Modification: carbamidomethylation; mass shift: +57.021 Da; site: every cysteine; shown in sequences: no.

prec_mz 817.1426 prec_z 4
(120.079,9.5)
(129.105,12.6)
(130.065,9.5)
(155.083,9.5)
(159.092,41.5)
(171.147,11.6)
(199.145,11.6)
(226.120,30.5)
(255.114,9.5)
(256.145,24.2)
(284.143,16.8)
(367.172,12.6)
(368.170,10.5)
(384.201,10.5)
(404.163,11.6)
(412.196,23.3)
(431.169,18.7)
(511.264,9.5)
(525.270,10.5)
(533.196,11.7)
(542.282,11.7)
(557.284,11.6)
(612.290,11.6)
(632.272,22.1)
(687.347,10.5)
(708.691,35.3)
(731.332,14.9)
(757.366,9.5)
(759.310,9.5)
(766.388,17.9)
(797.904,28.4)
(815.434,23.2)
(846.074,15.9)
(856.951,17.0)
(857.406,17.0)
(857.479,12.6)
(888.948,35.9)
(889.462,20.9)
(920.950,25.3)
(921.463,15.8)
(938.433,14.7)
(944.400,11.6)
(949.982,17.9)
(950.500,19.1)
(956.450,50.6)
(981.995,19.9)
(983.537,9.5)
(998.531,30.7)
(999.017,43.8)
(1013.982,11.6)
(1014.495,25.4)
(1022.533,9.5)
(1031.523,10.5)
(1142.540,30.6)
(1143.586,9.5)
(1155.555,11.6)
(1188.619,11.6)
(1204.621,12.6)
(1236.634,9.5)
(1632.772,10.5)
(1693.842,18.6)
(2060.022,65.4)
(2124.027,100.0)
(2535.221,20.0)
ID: VVGGMSAEPGAWPWM(+15.99)VSLQIFM(+15.99)YHNNRR 90%
PTMs: oxidation on M15 and oxidation on M22; Molecular formula: C146H217N41O39S3; Precursor error: -0.2 ppm; Cleavages seen: 8 of 27; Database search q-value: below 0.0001; Observed mass: 3264.541 Da
Assignments:
mz,ion
120.079,immonium F
159.092,immonium W
171.147,a2
199.145,b2
226.120,int PGA
412.196,int PGAW
542.282,y4-NH3
708.691,y16 3+
731.332,b8
797.904,y12 2+
888.948,y14-CH4SO 2+
920.950,y14 2+
938.433,b11-H2O
956.450,b11
981.995,y15-CH4SO 2+
1013.982,y15 2+
1142.540,b12
1155.555,y17 2+
1693.842,y13
2060.022,y16-CH4SO
2124.027,y16
2535.221,y20

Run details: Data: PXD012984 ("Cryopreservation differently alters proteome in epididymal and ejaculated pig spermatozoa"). The analysed material came from Sus scrofa domesticus. Recorded for this sample: material: spermatozoa. The protease here was trypsin. For these measurements the instrument was TripleTOF 5600.